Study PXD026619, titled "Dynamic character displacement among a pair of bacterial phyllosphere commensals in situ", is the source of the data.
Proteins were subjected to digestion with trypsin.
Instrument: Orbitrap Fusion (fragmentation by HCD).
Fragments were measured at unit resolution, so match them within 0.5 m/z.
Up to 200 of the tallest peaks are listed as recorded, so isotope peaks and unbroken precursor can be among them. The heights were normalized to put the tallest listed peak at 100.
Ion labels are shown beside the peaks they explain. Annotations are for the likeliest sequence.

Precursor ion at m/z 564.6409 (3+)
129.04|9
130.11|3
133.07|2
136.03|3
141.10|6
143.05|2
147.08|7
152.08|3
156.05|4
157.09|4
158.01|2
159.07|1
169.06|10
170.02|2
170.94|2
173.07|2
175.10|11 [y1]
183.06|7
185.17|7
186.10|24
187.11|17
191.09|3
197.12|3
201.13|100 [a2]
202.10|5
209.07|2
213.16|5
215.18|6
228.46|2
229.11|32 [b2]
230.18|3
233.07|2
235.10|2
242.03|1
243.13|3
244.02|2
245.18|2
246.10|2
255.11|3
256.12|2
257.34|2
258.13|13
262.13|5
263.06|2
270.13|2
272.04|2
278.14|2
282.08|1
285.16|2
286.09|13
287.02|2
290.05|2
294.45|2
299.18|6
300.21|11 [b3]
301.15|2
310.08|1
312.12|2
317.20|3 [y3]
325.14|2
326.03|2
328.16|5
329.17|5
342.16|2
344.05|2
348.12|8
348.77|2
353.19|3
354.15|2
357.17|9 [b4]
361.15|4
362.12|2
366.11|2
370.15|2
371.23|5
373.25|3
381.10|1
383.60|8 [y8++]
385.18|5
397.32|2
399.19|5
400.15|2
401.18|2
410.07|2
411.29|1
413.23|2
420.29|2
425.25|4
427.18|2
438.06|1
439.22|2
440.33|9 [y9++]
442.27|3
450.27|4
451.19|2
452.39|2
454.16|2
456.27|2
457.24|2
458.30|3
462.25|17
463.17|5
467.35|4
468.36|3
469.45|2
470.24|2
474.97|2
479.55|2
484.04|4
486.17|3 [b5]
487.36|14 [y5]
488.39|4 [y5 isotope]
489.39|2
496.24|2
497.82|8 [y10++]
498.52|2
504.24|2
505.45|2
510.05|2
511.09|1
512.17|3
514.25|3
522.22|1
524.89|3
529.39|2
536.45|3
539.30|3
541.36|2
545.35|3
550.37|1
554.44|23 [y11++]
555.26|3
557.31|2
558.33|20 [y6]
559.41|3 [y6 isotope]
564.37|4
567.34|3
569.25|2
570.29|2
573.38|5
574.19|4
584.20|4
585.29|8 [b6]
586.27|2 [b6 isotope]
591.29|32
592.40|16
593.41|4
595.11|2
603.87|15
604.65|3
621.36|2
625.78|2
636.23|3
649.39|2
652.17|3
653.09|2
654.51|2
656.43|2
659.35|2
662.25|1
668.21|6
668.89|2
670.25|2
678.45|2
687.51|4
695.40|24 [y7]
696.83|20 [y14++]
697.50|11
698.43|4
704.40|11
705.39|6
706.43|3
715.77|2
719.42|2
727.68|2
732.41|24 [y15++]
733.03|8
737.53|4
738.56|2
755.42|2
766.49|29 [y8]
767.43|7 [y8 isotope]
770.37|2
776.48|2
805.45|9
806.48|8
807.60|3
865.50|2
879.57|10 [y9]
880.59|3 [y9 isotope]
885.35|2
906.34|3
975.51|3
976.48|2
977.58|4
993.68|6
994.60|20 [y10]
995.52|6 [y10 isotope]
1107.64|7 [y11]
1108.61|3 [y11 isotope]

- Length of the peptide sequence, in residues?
  Length: 17 residues.

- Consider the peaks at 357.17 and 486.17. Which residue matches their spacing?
  The spacing of 129.00 matches glutamate (E), whose residue mass is 129.04.

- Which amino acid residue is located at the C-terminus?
  Arginine [R].

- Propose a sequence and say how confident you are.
  DIAGEVLDIAHAGLAAR, secure, 99%

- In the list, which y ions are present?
  y1, y3, y5, y6, y7, y8, y9, y10, y11, y14 and y15.

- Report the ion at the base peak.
  The ion observed at m/z 201.13 is a2. It represents the first 2 residues (DI), charge 1+, minus CO.

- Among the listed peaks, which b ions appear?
  b2, b3, b4, b5 and b6.

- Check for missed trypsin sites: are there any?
  There are none.